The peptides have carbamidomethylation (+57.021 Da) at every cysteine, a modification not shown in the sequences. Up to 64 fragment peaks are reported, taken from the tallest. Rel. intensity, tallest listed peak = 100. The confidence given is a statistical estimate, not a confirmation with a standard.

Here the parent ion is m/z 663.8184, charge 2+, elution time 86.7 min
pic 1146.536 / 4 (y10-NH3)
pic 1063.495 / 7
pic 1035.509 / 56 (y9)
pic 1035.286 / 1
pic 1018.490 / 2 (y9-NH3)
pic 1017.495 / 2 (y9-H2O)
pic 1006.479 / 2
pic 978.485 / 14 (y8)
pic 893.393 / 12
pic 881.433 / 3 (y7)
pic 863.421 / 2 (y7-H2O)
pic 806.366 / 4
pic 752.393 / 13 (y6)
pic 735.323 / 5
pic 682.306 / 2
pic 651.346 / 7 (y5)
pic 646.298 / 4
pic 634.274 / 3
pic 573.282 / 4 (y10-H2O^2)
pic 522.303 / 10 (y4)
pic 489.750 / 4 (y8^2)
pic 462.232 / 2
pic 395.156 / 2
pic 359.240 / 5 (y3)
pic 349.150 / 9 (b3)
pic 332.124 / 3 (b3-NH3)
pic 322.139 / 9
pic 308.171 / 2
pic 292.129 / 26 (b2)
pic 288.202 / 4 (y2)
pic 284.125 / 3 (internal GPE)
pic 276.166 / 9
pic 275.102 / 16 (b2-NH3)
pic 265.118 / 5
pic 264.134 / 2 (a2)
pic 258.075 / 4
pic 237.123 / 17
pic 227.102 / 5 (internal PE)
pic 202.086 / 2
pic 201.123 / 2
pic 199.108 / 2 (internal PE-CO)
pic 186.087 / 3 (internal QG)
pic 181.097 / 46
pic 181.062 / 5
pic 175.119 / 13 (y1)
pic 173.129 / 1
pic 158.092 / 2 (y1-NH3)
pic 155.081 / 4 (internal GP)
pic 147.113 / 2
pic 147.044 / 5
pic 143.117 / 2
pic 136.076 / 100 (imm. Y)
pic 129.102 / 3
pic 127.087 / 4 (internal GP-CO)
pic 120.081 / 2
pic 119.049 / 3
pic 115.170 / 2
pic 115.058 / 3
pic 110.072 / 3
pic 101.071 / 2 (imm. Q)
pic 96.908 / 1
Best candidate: YQGPETEYAIR
ID confidence: 0.99
Mods: none
Elemental formula: C59H87N15O20
Monoisotopic mass: 1325.6252 Da
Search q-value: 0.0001
Probably co-isolated: TYGLSATGDADTR, charge 2, m/z 664.31; its peaks: 265.118 = b2; 276.166 = y2; 322.139 = b3; 462.232 = y4; 634.274 = y6; 735.323 = y7; 806.366 = y8; 893.393 = y9; 1006.479 = y10; 1063.495 = y11

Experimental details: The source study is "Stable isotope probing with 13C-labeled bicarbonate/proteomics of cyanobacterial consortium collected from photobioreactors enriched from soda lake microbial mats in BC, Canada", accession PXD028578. Experimental condition: organism: cyanobacterial consortium (Candidatus Phormidium alkaliphilum with heterotrophic bacteria); material: cell pellet; treatment: 13C-bicarbonate (2% 13C); setting: stirred photobioreactor, 16:8 h light:dark. The enzyme used for digestion was trypsin. Which instrument and fragmentation? Q Exactive and HCD.